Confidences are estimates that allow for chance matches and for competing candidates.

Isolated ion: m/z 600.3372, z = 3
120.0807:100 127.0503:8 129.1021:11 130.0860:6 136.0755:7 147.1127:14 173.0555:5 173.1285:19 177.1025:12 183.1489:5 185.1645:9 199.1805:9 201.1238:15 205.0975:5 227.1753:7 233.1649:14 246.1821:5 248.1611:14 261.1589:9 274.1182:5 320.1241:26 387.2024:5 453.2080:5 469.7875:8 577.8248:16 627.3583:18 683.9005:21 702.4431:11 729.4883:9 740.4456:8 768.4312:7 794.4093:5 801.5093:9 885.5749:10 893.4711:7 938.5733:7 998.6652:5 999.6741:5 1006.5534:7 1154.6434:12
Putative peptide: GDFLLVSEHVVELLTK - high, 99%
Modified residues: none | Error: +1.2 ppm | Bonds covered: 10 of 15 | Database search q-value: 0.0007 | Residues whose order the peaks leave open: G1-D2, S7-E8, V11-L14
Annotation:
120.0807 100 immonium F
127.0503 8 ?
129.1021 11 y1-H2O
130.0860 6 y1-NH3
136.0755 7 ?
147.1127 14 y1
173.0555 5 b2
173.1285 19 ?
177.1025 12 ?
183.1489 5 ?
185.1645 9 ?
199.1805 9 internal-LL-CO
201.1238 15 ?
205.0975 5 ?
227.1753 7 internal-LL
233.1649 14 internal-FL-CO
246.1821 5 ?
248.1611 14 y2
261.1589 9 internal-FL
274.1182 5 ?
320.1241 26 b3
387.2024 5 ?
453.2080 5 internal-VSEH
469.7875 8 y8++
577.8248 16 y10++
627.3583 18 y11++
683.9005 21 y12++
702.4431 11 y6
729.4883 9 ?
740.4456 8 y13++
768.4312 7 ?
794.4093 5 ?
801.5093 9 y7
885.5749 10 ?
893.4711 7 ?
938.5733 7 y8
998.6652 5 ?
999.6741 5 ?
1006.5534 7 ?
1154.6434 12 y10

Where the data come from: Digestion protease: trypsin. Precursors were fragmented using HCD; instrument: Q Exactive HF.